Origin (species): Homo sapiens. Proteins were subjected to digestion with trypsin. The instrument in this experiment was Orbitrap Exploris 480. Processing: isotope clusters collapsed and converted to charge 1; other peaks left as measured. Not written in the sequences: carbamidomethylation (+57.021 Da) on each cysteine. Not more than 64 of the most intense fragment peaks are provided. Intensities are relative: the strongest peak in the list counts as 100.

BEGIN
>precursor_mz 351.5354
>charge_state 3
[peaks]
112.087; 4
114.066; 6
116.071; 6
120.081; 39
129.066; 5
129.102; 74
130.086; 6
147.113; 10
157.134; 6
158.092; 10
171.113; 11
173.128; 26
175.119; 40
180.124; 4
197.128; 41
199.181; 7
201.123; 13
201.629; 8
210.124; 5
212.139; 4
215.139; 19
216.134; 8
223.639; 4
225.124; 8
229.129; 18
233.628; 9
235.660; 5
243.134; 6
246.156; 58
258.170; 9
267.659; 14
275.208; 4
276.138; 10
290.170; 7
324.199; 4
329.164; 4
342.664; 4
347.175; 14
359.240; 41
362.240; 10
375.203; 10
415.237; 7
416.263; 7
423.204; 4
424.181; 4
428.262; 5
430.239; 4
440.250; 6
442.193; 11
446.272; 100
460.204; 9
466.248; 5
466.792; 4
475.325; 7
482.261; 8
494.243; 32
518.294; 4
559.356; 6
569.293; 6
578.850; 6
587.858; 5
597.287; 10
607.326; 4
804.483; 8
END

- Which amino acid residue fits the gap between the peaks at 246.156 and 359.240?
  The gap equals 113.084 and corresponds to leucine or isoleucine (L/I), which has a residue mass of 113.084.

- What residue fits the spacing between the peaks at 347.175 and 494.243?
  The residue matching the gap of 147.068 is phenylalanine (F), residue mass 147.068.

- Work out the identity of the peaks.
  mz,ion
175.119,y1 +R
246.156,y2 +A
359.240,y3 +L
180.124,y3^2+
446.272,y4 +S
223.639,y4^2+
559.356,y5 +L
276.138,b2 +M[+15.9949]K
347.175,b3 +A
494.243,b4 +F
607.326,b5 +L
158.092,y1-NH3
229.129,y2-NH3
428.262,y4-H2O
212.139,b2-CH4SO
329.164,b3-H2O
466.248,a4
173.128,LS-CO internal
201.123,LS internal
112.087,R-NH3 immonium
120.081,F immonium

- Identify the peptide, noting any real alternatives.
  M[+15.9949]KAFLSLAR, 0.99

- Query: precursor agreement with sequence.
  The theoretical m/z is 351.5356, which gives an error of -0.4 ppm.